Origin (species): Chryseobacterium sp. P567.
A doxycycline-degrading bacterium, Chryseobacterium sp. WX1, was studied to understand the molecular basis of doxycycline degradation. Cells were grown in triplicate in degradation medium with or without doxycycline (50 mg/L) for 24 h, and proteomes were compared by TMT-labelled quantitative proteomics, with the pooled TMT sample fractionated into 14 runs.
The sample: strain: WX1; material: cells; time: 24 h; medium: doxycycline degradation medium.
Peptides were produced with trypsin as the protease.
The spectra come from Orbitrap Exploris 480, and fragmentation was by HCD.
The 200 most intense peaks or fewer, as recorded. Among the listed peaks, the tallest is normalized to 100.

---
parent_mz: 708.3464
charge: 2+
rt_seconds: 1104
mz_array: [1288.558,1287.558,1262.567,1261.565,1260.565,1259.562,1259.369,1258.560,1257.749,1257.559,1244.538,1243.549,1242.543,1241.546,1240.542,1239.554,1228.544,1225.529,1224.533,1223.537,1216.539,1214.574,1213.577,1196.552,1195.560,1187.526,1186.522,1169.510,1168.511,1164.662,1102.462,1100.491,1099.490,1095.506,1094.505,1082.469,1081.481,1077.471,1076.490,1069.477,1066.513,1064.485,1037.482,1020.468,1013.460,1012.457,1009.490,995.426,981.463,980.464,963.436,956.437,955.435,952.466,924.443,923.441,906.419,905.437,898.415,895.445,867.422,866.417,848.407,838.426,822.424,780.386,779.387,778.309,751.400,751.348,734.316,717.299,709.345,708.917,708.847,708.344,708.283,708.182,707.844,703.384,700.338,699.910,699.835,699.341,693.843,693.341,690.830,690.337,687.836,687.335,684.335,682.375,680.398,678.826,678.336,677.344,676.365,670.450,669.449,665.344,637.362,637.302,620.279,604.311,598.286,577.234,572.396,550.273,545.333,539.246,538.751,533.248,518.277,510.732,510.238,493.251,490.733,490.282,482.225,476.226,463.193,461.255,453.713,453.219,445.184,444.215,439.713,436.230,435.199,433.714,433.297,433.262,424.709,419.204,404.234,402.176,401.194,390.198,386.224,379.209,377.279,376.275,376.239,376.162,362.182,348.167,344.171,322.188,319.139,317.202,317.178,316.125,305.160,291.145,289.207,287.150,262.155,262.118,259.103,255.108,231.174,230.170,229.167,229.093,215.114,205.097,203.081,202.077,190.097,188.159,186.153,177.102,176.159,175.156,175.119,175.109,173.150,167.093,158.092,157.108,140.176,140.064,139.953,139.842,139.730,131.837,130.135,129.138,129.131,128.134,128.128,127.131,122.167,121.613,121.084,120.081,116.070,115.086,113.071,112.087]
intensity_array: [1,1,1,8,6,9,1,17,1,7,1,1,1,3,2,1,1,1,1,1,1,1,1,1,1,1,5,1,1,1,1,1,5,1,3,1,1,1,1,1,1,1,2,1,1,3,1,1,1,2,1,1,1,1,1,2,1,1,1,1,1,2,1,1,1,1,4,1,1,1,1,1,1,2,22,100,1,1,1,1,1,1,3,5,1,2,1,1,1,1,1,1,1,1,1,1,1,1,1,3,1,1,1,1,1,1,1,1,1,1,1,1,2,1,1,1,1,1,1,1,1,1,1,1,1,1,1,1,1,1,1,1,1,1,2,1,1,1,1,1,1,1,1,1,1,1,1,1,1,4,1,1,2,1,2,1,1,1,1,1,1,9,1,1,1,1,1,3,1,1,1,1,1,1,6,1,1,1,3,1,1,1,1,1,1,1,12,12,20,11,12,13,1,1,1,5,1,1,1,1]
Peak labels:
ion	m/z
parent++	708.344
parent++ iso1	708.847
tag reporter	129.131
tag reporter	127.131
tag reporter	129.138
tag reporter	130.135
tag reporter	128.128
tag reporter	128.134
whole tag	230.170
y(1)+	175.119
parent-H2O++	699.341
y(12)+	1099.490
imm. F	120.081
b(6)+	779.387
b(1)+	317.202
b(11)+	1094.505
y(11)+	1012.457
y(1)-NH3+	158.092
b(5)+	665.344
b(4)+	518.277
b(7)+	866.417
b(9)+	980.464
b(10)+	1037.482
y(2)-NH3+	305.160
a(1)+	289.207
b(8)+	923.441
b(2)+	404.234
y(6)+	550.273
y(10)+	955.435
parent++ iso2	709.345
y(3)-NH3+	362.182
y(4)-NH3+	419.204
b(3)+	461.255
a(2)+	376.239
y(12)+ iso1	1100.491
y(8)+	751.348
y(8)-NH3+	734.316
y(7)+	637.302
imm. R-NH3	112.087
y(9)+	898.415
a(7)+	838.426
y(6)-NH3+	533.248
internal-GF-CO	177.102
y(5)-NH3+	476.226
a(11)+	1066.513
y(5)+	493.251
b(11)+ iso1	1095.506
b(11)-NH3+	1077.471
y(7)-NH3+	620.279
internal-GF	205.097
y(11)+ iso1	1013.460
b(6)+ iso1	780.386
a(10)+	1009.490
a(9)+	952.466
y(12)-NH3+	1082.469
internal-FN	262.118
b(9)-NH3+	963.436
a(4)+	490.282
a(8)+	895.445
internal-GGFN	376.162
y(12)-H2O+	1081.481
y(10)+ iso1	956.437
whole tag iso1	231.174
y(11)-NH3+	995.426
y(1)-H2O+	157.108
y(4)+	436.230
b(7)+ iso1	867.422
b(9)+ iso1	981.463
a(3)+	433.262
imm. F iso1	121.084
b(7)-H2O+	848.407
internal-GGGG	229.093
b(11)-H2O+	1076.490
internal-GFN	319.139
y(2)+	322.188
y(3)+	379.209
b(2)-H2O+	386.224
b(8)+ iso1	924.443
b(8)-NH3+	906.419
internal-NSG	259.103
internal-NSGG	316.125
b(8)-H2O+	905.437
Plausible peptides:
  [TMT6plex]-SSGGFNSGGGGFR	almost certain
Calculated monoisotopic mass: 1414.6792 Da | Cleavages seen: 12 of 12 | Source protein: Prolyl-tRNA synthetase (EU348_08325, A0A411DLE5) | Observed mass: 1414.678 Da | Order not shown by the fragments: none